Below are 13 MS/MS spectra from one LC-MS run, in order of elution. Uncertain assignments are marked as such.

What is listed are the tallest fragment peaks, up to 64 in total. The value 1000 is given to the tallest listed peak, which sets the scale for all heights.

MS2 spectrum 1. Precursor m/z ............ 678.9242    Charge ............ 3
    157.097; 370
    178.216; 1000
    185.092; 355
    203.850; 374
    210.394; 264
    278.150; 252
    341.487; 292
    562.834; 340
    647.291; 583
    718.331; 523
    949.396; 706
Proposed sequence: SPSDC[Carbamidomethyl]C[Carbamidomethyl]HNQC[Carbamidomethyl]AAGC[Carbamidomethyl]TGPR
Assignment confidence: tentative
Not ruled out: none
Peaks accounted for: 949.396 = y9; 647.291 = y6; 718.331 = y7; 157.097 = a2; 185.092 = b2

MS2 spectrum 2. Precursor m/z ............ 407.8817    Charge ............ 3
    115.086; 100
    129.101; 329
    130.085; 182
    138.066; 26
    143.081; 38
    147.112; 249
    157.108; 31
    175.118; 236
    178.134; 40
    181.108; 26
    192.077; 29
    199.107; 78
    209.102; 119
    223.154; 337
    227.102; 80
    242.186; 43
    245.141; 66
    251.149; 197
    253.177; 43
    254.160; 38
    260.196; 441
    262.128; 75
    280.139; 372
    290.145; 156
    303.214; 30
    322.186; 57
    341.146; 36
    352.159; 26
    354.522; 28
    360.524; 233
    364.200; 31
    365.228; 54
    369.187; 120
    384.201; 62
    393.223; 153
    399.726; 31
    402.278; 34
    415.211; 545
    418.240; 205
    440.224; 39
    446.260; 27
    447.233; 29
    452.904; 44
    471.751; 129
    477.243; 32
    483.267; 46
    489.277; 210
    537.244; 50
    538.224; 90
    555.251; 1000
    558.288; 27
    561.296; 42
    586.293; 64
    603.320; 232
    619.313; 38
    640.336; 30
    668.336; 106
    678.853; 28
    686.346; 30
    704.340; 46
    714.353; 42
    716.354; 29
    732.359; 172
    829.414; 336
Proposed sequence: AAHIPENAKDR
Assignment confidence: firm
Not ruled out: none
Bonds covered: 10 of 10
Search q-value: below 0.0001
Protein match: Retinol-binding protein 3 (RBP3, P10745)
Peaks accounted for: 415.211 = y7 2+; 280.139 = b3; 223.154 = int. HI-CO; 829.414 = y7; 175.118 = y1; 360.524 = y9 3+; 603.320 = y5; 489.277 = y4; 418.240 = y3; 251.149 = int. HI; 732.359 = y6; 290.145 = y2; 393.223 = b4; 471.751 = y8 2+; 209.102 = int. AH; 115.086 = a2; 227.102 = int. PE; 199.107 = int. PE-CO; 262.128 = b3-H2O; 245.141 = y4 2+; 586.293 = y5-NH3; 384.201 = y10 3+; 322.186 = int. AHI; 365.228 = a4; 714.353 = y6-H2O; 619.313 = b6; 143.081 = b2; 341.146 = int. PEN; 477.243 = int. HIPE; 157.108 = y1-H2O; 181.108 = int. AH-CO

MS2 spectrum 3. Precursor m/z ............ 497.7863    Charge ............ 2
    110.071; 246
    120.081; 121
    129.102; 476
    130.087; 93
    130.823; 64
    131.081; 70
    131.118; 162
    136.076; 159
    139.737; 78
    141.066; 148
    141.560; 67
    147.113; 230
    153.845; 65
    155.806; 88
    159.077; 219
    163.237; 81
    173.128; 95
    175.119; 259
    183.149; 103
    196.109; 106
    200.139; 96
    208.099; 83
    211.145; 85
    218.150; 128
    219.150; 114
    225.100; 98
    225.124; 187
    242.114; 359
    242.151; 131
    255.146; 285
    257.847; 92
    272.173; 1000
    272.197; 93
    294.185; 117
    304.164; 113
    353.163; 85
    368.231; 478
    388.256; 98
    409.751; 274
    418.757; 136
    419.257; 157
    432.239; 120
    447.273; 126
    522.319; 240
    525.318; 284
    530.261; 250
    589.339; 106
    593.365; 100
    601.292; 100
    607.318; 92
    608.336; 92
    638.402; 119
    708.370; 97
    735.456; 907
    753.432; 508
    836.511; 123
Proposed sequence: GTTPLHVAAK
Assignment confidence: firm
Not ruled out: none
Bonds covered: 7 of 9
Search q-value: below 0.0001
Protein match: ARF GTPase-activating protein GIT1 (GIT1, Q9Y2X7)
Peaks accounted for: 735.456 = y7; 368.231 = y7 2+; 129.102 = y1-H2O; 242.114 = b3-H2O; 525.318 = y5; 409.751 = y8-H2O 2+; 110.071 = imm(H); 147.113 = y1; 159.077 = b2; 141.066 = b2-H2O; 418.757 = y8 2+; 242.151 = int. VAA; 218.150 = y2; 447.273 = int. PLHV; 836.511 = y8; 638.402 = y6; 304.164 = b6 2+; 388.256 = y4; 200.139 = y2-H2O; 130.087 = y1-NH3; 607.318 = b6; 131.081 = a2

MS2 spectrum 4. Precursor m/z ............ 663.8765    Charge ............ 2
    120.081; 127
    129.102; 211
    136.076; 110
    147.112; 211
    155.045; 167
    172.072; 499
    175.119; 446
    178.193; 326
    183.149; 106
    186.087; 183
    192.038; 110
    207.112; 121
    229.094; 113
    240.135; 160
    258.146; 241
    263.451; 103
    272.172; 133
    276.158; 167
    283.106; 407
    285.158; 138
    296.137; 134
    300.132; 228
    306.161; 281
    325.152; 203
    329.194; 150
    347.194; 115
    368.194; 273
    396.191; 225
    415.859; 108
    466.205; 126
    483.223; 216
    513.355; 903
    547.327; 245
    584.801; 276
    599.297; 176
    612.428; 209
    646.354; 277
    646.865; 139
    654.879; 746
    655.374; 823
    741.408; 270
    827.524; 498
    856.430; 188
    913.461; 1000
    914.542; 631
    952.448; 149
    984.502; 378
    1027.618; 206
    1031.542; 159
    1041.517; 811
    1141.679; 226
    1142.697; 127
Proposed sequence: QGNLSSQVPLKR
Assignment confidence: firm
Not ruled out: none
Bonds covered: 7 of 11
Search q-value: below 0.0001
Protein match: DNA-dependent protein kinase catalytic subunit (PRKDC, P78527)
Peaks accounted for: 513.355 = y4; 655.374 = prec-NH3 2+; 654.879 = prec-H2O 2+; 914.542 = y8; 172.072 = int. GN; 827.524 = y7; 175.119 = y1; 283.106 = b3-NH3; 300.132 = b3; 1141.679 = y10; 396.191 = b4-NH3; 483.223 = b5-NH3; 612.428 = y5; 1027.618 = y9; 186.087 = b2; 285.158 = int. GNL

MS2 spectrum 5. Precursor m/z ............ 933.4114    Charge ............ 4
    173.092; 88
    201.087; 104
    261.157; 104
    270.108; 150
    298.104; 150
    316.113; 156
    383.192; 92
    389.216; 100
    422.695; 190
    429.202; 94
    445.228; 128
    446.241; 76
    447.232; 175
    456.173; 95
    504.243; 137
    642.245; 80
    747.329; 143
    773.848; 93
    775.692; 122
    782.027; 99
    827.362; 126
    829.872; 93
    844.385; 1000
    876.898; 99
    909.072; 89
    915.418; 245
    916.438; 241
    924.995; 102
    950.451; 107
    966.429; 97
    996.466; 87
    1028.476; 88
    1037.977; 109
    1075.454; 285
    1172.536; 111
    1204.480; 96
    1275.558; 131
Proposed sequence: EADLVTTHELGHNFGAEHDPDGLAEC[Carbamidomethyl]APNEDQGGK
Assignment confidence: good
Not ruled out: none
Bonds covered: 12 of 34
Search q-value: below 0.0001
Protein match: Disintegrin and metalloproteinase domain-containing protein 17 (ADAM17, P78536)
Peaks accounted for: 844.385 = y8; 1075.454 = y10; 915.418 = y9; 422.695 = y8 2+; 316.113 = b3; 270.108 = int. PDG; 298.104 = b3-H2O; 747.329 = y7; 504.243 = y5; 827.362 = y8-NH3; 201.087 = b2; 261.157 = y3; 389.216 = y4; 1204.480 = y11; 456.173 = int. PNED; 429.202 = b4; 383.192 = int. PDGL; 1028.476 = b19-H2O 2+; 173.092 = a2; 996.466 = b9

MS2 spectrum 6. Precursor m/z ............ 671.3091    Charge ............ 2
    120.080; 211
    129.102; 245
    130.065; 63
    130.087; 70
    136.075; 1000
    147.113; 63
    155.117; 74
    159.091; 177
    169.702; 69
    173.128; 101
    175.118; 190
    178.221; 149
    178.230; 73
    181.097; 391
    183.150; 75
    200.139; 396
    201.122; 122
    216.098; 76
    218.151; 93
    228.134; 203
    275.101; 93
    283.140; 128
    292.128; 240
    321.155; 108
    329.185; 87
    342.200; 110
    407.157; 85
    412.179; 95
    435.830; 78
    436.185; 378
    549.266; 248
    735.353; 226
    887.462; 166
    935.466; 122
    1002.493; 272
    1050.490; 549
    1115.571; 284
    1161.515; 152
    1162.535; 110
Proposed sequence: YQDSLWLC[Carbamidomethyl]EK
Assignment confidence: firm
Not ruled out: none
Bonds covered: 6 of 9
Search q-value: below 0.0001
Protein match: UDP-GalNAc:beta-1,3-N-acetylgalactosaminyltransferase 2 (B3GALNT2, Q8NCR0)
Peaks accounted for: 136.075 = imm(Y); 1050.490 = y8; 436.185 = y3; 549.266 = y4; 129.102 = y1-H2O; 292.128 = b2; 735.353 = y5; 159.091 = imm(W); 1161.515 = y9-NH3; 935.466 = y7; 201.122 = int. SL; 173.128 = int. SL-CO; 275.101 = b2-NH3; 407.157 = b3; 130.087 = y1-NH3; 147.113 = y1

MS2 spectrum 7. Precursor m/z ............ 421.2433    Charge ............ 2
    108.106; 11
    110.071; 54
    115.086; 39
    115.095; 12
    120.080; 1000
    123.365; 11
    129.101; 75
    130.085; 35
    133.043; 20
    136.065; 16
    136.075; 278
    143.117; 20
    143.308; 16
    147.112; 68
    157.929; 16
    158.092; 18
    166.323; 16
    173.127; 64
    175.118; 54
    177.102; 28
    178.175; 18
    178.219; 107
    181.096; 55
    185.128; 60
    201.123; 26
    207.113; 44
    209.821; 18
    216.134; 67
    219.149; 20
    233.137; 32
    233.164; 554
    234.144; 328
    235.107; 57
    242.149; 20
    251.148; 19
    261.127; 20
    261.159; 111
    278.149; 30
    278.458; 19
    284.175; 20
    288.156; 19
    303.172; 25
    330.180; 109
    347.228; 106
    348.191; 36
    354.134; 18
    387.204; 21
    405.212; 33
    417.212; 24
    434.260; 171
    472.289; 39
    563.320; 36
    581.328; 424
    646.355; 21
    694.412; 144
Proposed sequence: FLFSISK
Assignment confidence: good
Not ruled out: FLFSLSK, speculative
Bonds covered: 6 of 6
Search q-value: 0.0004
Peaks accounted for for the leading candidate: 120.080 = imm(F); 233.164 = a2; 581.328 = y5; 234.144 = y2; 434.260 = y4; 694.412 = y6; 261.159 = b2; 330.180 = int. LFS-H2O; 347.228 = y3; 129.101 = y1-H2O; 147.112 = y1; 216.134 = y2-H2O; 173.127 = int. SI-CO; 235.107 = int. FS; 207.113 = int. FS-CO; 563.320 = y5-H2O; 348.191 = int. LFS; 130.085 = y1-NH3; 201.123 = int. SI; 288.156 = int. SIS

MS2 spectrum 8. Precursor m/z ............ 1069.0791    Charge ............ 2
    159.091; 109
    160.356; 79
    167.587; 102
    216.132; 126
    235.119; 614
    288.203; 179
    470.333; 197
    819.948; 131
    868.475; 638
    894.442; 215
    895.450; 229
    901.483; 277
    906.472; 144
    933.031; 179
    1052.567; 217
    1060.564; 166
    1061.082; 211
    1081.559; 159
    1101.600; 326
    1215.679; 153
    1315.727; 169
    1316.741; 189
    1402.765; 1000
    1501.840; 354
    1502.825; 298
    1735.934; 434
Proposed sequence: WSKPHVSTLSLHSLFELR
Assignment confidence: good
Not ruled out: none
Bonds covered: 8 of 17
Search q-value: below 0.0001
Protein match: Electrogenic sodium bicarbonate cotransporter 4 (SLC4A5, Q9BY07)
Peaks accounted for: 1402.765 = y12; 868.475 = y15 2+; 235.119 = int. PH; 1735.934 = y15; 1501.840 = y13; 1101.600 = y9; 901.483 = y7; 1316.741 = y11 isotope; 288.203 = y2; 1315.727 = y11; 1060.564 = prec-NH3 2+; 819.948 = y14 2+; 216.132 = int. SK; 159.091 = imm(W)

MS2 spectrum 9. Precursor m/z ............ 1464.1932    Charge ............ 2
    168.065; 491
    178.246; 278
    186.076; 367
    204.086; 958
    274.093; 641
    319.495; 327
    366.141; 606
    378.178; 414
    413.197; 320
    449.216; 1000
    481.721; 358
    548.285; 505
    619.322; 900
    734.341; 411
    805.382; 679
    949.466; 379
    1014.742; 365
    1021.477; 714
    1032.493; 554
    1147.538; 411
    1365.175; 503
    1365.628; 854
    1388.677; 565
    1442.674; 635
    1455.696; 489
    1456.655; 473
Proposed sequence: TPGAVNAC[Carbamidomethyl]HLSC[Carbamidomethyl]SALLQDNIADAVAC[Carbamidomethyl]AK
Assignment confidence: good
Not ruled out: none
Bonds covered: 9 of 27
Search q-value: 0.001
Protein match: Lysozyme C (LYZ, P61626)
Peaks accounted for: 449.216 = y4; 619.322 = y6; 1021.477 = b10; 805.382 = y8; 1388.677 = y13; 548.285 = y5; 378.178 = y3; 734.341 = y7; 1147.538 = y11

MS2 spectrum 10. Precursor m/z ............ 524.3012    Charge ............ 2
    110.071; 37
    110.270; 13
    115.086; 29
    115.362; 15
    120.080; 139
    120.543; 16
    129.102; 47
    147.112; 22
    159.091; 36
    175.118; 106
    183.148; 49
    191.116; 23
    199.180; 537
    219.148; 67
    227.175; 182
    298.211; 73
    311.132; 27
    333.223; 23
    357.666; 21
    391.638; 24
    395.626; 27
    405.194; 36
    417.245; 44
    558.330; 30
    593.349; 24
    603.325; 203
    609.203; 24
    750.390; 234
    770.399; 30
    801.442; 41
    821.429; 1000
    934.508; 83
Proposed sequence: LIAFWLER
Assignment confidence: firm
Not ruled out: none
Bonds covered: 6 of 7
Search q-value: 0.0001
Protein match: Motile sperm domain-containing protein 2 (MOSPD2, Q8NHP6)
Peaks accounted for: 821.429 = y6; 199.180 = a2; 750.390 = y5; 603.325 = y4; 227.175 = b2; 120.080 = imm(F); 175.118 = y1; 934.508 = y7; 298.211 = b3; 417.245 = y3; 159.091 = imm(W); 405.194 = int. AFW

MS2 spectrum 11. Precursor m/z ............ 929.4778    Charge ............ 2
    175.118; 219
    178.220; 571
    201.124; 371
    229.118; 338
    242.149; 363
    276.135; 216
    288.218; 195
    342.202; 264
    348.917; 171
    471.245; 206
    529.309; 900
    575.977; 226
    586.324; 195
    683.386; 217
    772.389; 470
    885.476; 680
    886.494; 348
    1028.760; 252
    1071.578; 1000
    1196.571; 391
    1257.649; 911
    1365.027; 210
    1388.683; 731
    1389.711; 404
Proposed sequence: EVLQMWSVLQDGPISR
Assignment confidence: firm
Not ruled out: none
Bonds covered: 9 of 15
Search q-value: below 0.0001
Protein match: KICSTOR complex protein kaptin (KPTN, Q9Y664)
Peaks accounted for: 1071.578 = y10; 1257.649 = y11; 529.309 = y5; 1388.683 = y12; 885.476 = y8; 772.389 = y7; 201.124 = a2; 242.149 = int. LQ; 229.118 = b2; 342.202 = b3; 175.118 = y1

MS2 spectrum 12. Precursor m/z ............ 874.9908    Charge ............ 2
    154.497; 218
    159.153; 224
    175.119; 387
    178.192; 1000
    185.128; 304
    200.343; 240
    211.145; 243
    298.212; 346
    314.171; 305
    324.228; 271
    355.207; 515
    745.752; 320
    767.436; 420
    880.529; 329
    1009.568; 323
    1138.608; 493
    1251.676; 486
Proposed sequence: LALAELEELLEAVHAK
Assignment confidence: firm
Not ruled out: none
Bonds covered: 8 of 15
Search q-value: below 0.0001
Protein match: KICSTOR complex protein SZT2 (SZT2, Q5T011)
Peaks accounted for: 355.207 = y3; 1138.608 = y10; 1251.676 = y11; 767.436 = y7; 298.212 = b3; 880.529 = y8; 1009.568 = y9; 314.171 = int. LAE; 185.128 = b2

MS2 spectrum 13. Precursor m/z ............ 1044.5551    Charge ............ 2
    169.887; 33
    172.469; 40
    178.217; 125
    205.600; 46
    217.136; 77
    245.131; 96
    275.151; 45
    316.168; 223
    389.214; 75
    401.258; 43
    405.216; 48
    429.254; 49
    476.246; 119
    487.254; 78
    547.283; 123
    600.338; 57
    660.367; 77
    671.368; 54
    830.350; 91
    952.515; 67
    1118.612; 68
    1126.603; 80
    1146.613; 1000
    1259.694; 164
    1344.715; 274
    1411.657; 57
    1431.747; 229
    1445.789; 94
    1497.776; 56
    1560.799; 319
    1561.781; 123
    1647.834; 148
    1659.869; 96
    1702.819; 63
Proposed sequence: MLALVESPESMILLGSIER
Assignment confidence: good
Not ruled out: none
Bonds covered: 7 of 18
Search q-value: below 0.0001
Protein match: Chloride channel protein 2 (CLCN2, P51788)
Peaks accounted for: 1560.799 = y14; 1344.715 = y12; 1431.747 = y13; 316.168 = b3; 1659.869 = y15; 245.131 = b2; 487.254 = y4-NH3; 217.136 = a2; 1118.612 = y10; 429.254 = b4; 401.258 = a4
Probably co-isolated: EALQSDWLPFELLASGGQK [z=2] - 389.214 = y4; 476.246 = y5; 547.283 = y6; 660.367 = y7; 1146.613 = y11; 1259.694 = y12; 1647.834 = y15

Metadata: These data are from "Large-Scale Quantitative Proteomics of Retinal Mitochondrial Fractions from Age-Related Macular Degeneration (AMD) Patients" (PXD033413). The sample is from Homo sapiens. Conditions of this sample: material: retinal pigment epithelium, organelle-enriched fraction; clinical group: no AMD (Minnesota Grading System stage 1). The protease used was trypsin. Spectra from Orbitrap Fusion Lumos.